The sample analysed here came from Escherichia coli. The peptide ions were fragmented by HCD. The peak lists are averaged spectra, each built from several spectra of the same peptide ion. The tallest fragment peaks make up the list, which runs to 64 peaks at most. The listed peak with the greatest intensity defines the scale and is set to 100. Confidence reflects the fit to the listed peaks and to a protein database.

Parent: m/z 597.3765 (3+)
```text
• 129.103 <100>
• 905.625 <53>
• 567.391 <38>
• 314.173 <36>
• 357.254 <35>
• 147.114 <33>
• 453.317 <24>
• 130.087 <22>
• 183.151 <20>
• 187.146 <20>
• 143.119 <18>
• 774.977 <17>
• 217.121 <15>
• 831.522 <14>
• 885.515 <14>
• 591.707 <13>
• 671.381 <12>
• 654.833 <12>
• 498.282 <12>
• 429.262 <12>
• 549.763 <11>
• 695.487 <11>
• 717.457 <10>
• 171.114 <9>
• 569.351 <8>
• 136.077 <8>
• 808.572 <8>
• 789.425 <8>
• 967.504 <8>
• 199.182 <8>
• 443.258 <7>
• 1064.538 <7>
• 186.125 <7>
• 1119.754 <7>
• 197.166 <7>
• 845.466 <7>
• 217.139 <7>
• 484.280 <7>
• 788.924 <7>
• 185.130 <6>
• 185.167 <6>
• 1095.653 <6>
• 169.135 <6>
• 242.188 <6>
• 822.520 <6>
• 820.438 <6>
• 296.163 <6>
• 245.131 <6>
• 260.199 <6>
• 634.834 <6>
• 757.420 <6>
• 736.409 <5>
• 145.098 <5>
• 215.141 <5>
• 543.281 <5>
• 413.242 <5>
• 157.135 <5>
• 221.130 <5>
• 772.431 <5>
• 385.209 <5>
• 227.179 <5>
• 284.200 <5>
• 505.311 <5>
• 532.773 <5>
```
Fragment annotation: 129.10 -> y(1)-H2O, 130.09 -> y(1)-NH3, 147.11 -> y(1), 186.13 -> internal GK, 187.15 -> internal TL-CO, 215.14 -> internal TL, 242.19 -> b(2), 260.20 -> y(2), 284.20 -> y(5)++, 357.25 -> y(3), 443.26 -> b(8)++, 453.32 -> y(8)++, 543.28 -> b(5), 567.39 -> y(5), 591.71 -> parent-NH3+++, 671.38 -> b(6), 695.49 -> y(6), 772.43 -> b(7), 774.98 -> y(14)++, 808.57 -> y(7), 822.52 -> b(15)++, 831.52 -> y(15)++, 885.52 -> b(8), 905.63 -> y(8), 1095.65 -> b(10), 1119.75 -> y(10)
Top candidate: KLDEGKTLPLKPLPLK [almost certain, 99%]
Mods: none; Molecular formula: C84H148N20O22; Matched intensity: 59%; Protein: Anaerobic glycerol-3-phosphate dehydrogenase subunit C (glpC, P0A996); Location: 277-292; Residues the ladder does not order: D3-G5, P12-L13